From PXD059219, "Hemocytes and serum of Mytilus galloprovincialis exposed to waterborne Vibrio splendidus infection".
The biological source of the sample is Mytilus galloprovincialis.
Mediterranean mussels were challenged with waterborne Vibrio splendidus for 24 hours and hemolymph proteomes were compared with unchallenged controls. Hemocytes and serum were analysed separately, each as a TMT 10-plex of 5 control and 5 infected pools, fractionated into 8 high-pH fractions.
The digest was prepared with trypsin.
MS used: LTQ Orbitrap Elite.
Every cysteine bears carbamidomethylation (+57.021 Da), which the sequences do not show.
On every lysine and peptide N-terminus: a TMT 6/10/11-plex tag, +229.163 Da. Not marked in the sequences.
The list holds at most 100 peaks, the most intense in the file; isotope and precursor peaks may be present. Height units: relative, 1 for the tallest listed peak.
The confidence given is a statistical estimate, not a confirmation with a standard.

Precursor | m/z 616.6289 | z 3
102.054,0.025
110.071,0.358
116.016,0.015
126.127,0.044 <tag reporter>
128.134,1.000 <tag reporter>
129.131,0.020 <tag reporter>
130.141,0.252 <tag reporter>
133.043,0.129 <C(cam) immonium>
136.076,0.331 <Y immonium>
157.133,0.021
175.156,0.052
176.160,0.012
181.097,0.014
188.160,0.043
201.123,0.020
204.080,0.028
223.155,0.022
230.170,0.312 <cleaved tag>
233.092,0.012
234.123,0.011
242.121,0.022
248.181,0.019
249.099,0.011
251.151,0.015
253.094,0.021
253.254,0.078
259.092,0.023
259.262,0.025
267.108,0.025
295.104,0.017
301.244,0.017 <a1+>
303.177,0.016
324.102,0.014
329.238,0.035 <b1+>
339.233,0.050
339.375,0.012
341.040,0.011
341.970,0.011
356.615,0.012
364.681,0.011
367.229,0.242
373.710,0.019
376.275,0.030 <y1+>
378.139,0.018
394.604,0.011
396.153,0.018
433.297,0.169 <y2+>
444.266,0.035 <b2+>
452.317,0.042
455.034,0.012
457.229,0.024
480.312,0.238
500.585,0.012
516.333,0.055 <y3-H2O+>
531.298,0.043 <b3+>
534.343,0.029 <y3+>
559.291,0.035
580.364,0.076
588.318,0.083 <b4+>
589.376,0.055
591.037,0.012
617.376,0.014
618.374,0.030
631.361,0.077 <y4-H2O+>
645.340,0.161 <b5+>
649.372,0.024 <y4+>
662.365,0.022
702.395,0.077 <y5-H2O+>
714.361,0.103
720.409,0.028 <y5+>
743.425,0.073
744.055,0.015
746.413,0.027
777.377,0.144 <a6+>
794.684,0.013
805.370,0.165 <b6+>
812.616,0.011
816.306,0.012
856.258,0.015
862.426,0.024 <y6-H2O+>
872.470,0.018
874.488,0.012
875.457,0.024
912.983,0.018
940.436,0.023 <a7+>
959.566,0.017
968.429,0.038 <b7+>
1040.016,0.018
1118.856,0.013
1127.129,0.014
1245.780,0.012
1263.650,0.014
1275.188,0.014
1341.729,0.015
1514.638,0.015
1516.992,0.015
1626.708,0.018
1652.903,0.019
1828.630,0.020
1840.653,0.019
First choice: VN[Deamidated]SGGCYCADTGK (confident, 99%)
Mods: deamidation on N2 | Formula: C70[13C]8H124N18[15N]2O27S2 | Calculated monoisotopic mass: 1846.8595 Da | Mass error: +2.9 ppm | Explained intensity: 58% | Species: Mytilus galloprovincialis | Order taken from the database: none